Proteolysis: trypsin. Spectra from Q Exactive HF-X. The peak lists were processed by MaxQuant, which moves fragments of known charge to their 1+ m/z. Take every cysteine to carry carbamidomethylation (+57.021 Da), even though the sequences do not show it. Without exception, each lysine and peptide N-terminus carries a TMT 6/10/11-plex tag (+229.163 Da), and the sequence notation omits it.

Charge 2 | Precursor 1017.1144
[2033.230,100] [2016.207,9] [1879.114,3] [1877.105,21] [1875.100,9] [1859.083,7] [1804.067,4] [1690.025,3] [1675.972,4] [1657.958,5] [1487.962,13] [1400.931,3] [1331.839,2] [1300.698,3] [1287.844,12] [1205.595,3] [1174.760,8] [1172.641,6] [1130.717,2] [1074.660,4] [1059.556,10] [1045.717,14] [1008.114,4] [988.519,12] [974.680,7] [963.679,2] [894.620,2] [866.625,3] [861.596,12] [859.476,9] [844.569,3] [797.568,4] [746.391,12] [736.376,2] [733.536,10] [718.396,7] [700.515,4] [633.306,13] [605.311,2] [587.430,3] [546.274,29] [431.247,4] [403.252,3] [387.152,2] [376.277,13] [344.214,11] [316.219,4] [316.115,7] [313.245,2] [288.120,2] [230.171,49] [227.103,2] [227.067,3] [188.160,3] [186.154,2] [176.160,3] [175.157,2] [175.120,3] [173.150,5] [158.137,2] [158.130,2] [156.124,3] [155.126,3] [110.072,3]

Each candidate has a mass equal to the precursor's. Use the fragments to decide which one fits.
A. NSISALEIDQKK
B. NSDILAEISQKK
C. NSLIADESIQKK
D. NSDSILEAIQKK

D (NSDSILEAIQKK). Matched b and y ion counts: 10 for A, 11 for B, 11 for C and 21 for D.

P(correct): 0.99
Fragment annotation: 230.171 cleaved tag, 316.219 a1, 344.214 b1, 376.277 y1, 403.252 a2, 431.247 b2, 546.274 b3, 605.311 a4, 633.306 b4, 718.396 a5, 733.536 y2, 746.391 b5, 844.569 y3-NH3, 859.476 b6, 861.596 y3, 974.680 y4, 988.519 b7, 1008.114 prec-H2O++, 1045.717 y5, 1059.556 b8, 1172.641 b9, 1174.760 y6, 1287.844 y7, 1300.698 b10, 1400.931 y8, 1487.962 y9, 1657.958 b11, 1690.025 y11, 2033.230 prec